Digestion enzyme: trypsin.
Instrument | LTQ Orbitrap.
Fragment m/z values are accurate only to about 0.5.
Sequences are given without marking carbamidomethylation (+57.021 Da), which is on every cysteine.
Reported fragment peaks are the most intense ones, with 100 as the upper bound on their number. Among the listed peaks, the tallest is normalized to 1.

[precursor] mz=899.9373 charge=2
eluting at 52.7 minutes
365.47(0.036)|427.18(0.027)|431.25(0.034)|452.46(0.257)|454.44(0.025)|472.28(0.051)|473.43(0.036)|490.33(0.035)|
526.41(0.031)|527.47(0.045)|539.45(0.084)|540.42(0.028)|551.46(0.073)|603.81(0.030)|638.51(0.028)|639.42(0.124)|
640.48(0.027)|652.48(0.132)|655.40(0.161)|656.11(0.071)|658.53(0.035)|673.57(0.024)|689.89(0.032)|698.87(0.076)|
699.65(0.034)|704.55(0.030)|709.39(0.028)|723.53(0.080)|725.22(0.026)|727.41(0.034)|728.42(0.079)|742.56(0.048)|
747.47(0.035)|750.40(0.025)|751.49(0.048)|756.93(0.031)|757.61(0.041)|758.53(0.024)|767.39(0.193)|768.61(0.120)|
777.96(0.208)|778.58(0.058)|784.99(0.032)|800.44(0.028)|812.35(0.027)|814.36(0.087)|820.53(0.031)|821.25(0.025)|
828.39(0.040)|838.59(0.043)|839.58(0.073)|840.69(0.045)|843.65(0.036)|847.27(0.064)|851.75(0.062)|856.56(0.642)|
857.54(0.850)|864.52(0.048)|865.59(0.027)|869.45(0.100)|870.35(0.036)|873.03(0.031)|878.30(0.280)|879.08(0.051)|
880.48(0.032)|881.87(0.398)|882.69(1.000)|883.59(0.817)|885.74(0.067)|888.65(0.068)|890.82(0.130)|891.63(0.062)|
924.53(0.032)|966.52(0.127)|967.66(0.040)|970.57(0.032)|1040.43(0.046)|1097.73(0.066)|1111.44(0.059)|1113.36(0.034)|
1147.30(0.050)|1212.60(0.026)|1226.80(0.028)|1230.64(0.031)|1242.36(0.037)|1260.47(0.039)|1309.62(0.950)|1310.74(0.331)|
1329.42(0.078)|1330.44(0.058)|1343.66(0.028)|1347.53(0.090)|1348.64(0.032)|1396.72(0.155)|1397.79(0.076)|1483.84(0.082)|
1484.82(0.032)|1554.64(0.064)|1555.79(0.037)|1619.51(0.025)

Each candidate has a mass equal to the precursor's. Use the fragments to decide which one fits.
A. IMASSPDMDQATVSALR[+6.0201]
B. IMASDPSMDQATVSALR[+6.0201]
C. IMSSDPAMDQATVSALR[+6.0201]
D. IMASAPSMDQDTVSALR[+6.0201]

Candidate A. b and y ions with a match: 21 for A, 17 for B, 13 for C and 15 for D.

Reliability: very high
Explained peaks: y3 (365.47) | y4 (452.46) | b5-H2O (472.28) | b5 (490.33) | y5 (551.46) | y6 (652.48) | y12++ (655.40) | y7 (723.53) | y15++ (777.96) | parent-H2O++ (890.82) | y9 (966.52) | y9 13C (967.66) | y10 (1097.73) | y11 (1212.60) | b12-H2O (1230.64) | y12 (1309.62) | y12 13C (1310.74) | b13 (1347.53) | b13 13C (1348.64) | y13 (1396.72) | y13 13C (1397.79) | y14 (1483.84) | y14 13C (1484.82)